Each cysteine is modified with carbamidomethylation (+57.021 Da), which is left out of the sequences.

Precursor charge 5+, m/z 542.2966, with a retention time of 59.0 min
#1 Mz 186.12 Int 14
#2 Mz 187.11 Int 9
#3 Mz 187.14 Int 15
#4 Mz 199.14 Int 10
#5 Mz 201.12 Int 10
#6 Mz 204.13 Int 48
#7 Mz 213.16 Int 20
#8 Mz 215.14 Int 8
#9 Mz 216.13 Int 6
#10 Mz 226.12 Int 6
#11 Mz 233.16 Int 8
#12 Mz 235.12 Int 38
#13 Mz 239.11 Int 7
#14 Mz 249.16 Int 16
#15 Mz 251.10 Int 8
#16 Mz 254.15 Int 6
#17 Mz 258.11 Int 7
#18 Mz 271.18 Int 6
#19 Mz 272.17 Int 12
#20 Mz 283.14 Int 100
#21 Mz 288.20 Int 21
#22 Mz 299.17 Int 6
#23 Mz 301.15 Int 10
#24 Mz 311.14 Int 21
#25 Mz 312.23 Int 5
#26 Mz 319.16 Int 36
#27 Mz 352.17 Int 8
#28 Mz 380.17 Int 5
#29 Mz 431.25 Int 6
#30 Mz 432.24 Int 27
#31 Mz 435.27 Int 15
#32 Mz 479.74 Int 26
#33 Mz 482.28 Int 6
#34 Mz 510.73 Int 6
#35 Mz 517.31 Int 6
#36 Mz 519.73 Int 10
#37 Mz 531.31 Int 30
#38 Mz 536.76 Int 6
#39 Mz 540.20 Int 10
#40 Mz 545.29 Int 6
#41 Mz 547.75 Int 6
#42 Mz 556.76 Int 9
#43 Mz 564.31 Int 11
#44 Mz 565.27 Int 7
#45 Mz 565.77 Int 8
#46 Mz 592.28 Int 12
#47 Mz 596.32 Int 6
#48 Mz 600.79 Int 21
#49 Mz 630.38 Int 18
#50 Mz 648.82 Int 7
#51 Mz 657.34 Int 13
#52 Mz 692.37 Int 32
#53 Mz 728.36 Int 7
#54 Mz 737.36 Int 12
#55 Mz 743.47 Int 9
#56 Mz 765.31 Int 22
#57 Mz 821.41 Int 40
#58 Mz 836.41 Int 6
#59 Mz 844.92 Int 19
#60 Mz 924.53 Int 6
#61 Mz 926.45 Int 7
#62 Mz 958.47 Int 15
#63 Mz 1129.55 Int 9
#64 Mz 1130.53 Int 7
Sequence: SKPHTIFLPQHTDADYILVVLS(+27.99)GK (unlikely, 35%)
Ion assignments: y2-H2O 186.12; y2-NH3 187.11; y2 204.13; b2 216.13; y3-H2O 301.15; int LVV 312.23; y3 319.16; y4 432.24; y5 531.31; int PHTIF 596.32; y6 630.38; y7 743.47; b15-NH3²⁺ 836.41; b15²⁺ 844.92; b8 924.53; b16²⁺ 926.45

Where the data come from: The proteins underwent trypsin digestion. Note that fragmentation was by HCD.